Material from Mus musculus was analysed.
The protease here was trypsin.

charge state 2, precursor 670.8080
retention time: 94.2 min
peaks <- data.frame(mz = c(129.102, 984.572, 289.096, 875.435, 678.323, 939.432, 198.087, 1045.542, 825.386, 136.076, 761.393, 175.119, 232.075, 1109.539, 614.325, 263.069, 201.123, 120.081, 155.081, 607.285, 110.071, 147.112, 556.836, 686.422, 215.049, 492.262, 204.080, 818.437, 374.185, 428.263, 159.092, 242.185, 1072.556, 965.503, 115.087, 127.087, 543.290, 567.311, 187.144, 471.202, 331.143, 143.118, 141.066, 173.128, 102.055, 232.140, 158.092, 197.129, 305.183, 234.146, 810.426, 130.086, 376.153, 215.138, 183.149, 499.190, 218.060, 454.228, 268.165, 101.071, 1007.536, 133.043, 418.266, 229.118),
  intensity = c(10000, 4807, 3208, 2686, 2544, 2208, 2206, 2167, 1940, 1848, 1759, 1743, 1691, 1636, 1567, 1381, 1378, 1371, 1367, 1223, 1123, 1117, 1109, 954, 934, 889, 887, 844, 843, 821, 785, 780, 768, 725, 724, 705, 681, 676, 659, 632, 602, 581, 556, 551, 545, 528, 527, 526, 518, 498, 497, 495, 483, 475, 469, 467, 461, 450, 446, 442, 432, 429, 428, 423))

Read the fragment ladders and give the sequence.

Precursor at m/z 670.8080 and 2+, hence neutral mass 1339.601 Da.

y ladder, starting at 19.018 for water plus a proton, read from the C-terminus:
y1 175.119: +156.101 = R
y2 232.140: +57.021 = G
y4 492.262: +260.122 = maybe L/I + M(+15.99), or P + Y; order not shown
y5 607.285: +115.023 = D
y6 678.323: +71.038 = A
y7 825.386: +147.063 = F
y8 939.432: +114.046 = N
y10 1109.539: +170.107 = maybe A + V, or G + L/I; order not shown
Between the last y ion and the whole peptide (MH+): 231.07 = maybe A + C(+57.02); order not shown

b ions, from the N-terminus, starting at a proton (1.007):
b2 232.075: +231.068 = maybe A + C(+57.02); order not shown
b3 289.096: +57.021 = G

b 289.096 plus y 939.432 differs from the neutral mass plus two protons by 113.09 = L/I

Partial sequence: [gap 231.068]GLNFAD[gap 260.122]GR. L = Leu or Ile.

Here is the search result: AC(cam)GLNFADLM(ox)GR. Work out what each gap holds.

AC(cam) accounts for the 231.068 gap (calc. 231.068).
LM(ox) accounts for the 260.122 gap (calc. 260.119).
Its calculated mass is 1339.601 Da, and the precursor gives 1339.601.

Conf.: near certain, 99%
Ions assigned: Imm-F (120.08), Imm-C(cam) (133.04), y1-NH3 (158.09), y1 (175.12), a2 (204.08), b2 (232.08), y2 (232.14), b3 (289.10), int C(cam)GL (331.14), int DLM(ox) (376.15), y4-CH4SO (428.26), y4 (492.26), y5-CH4SO (543.29), y5 (607.29), y6-CH4SO (614.33), y6 (678.32), y7-CH4SO (761.39), y7 (825.39), y8-CH4SO (875.44), y8 (939.43), y10-CH4SO (1045.54), y10 (1109.54)